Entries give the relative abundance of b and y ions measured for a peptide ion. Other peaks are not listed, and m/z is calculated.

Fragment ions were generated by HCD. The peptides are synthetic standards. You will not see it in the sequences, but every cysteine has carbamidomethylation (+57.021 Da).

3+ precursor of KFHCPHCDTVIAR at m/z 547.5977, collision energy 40
175.119   930 y1 | 246.156   246 y2 | 276.171   140 b2 | 287.134   53 b4(2+) | 359.240   368 y3 | 404.190   88 b6(2+) | 413.230   88 b3 | 417.711   18 y7(2+) | 458.309   263 y4 | 484.205   18 b7(2+)
486.240   913 y8(2+) | 534.766   228 y9(2+) | 541.718   70 b8(2+) | 559.356   965 y5 | 573.260   88 b4 | 592.242   53 b9(2+) | 614.782   140 y10(2+) | 674.383   562 y6 | 683.311   140 y11(2+) | 756.845   53 y12(2+)
834.414   1000 y7 | 971.473   228 y8 | 1068.526   965 y9 | 1228.556   158 y10

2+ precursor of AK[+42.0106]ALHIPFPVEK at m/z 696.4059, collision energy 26
147.113   220 y1 | 242.150   370 b2 | 276.155   240 y2 | 313.187   390 b3 | 426.271   110 b4 | 460.771   50 b8(2+) | 472.277   400 y4 | 483.774   50 y8(2+) | 509.298   160 b9(2+) | 540.316   30 y9(2+)
558.832   50 b10(2+) | 563.330   370 b5 | 575.835   190 y10(2+) | 619.345   20 y5 | 623.353   70 b11(2+) | 660.887   120 y11(2+) | 676.414   880 b6 | 716.398   1000 y6 | 829.482   310 y7 | 920.535   450 b8
966.541   380 y8 | 1079.625   170 y9 | 1116.656   260 b10 | 1150.662   310 y10 | 1245.699   200 b11

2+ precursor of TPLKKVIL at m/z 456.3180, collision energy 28
132.102   150 y1 | 199.108   160 b2 | 245.186   150 y2 | 312.192   50 b3 | 334.229   30 b6(2+) | 357.268   90 y6(2+) | 390.771   500 b7(2+) | 405.794   1000 y7(2+) | 440.287   40 b4 | 472.349   70 y4
568.382   70 b5 | 600.444   180 y5 | 667.450   200 b6 | 713.528   220 y6 | 780.534   130 b7 | 810.581   70 y7

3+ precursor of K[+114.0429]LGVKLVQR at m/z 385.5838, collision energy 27
175.119   160 y1 | 201.627   30 y3(2+) | 258.169   30 y4(2+) | 303.178   590 y2 | 320.711   70 b5(2+) | 322.216   40 y5(2+) | 356.229   40 b2 | 377.253   20 b6(2+) | 400.261   90 y7(2+) | 402.246   1000 y3
456.803   130 y8(2+) | 512.319   80 b4 | 515.330   880 y4 | 640.414   90 b5 | 643.425   40 y5 | 753.498   50 b6 | 799.515   50 y7 | 912.599   20 y8

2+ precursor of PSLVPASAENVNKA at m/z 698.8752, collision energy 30
185.092   210 b2 | 218.150   30 y2 | 298.176   1000 b3 | 332.193   40 y3 | 397.245   450 b4 | 494.297   20 b5 | 500.757   80 y10(2+) | 545.304   50 y5 | 550.291   20 y11(2+) | 674.347   20 y6
745.384   20 y7 | 832.416   40 y8 | 903.453   30 y9 | 966.489   20 b10 | 1000.506   990 y10 | 1065.557   10 b11 | 1099.574   70 y11 | 1212.658   30 y12 | 1299.690   30 y13

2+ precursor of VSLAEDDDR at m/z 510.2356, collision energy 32
175.119   240 y1 | 187.108   270 b2 | 290.146   290 y2 | 300.192   50 b3 | 360.643   10 y6(2+) | 371.229   30 b4 | 405.173   120 y3 | 417.185   50 y7(2+) | 520.200   180 y4 | 649.242   550 y5
720.279   1000 y6 | 833.364   510 y7 | 920.396   490 y8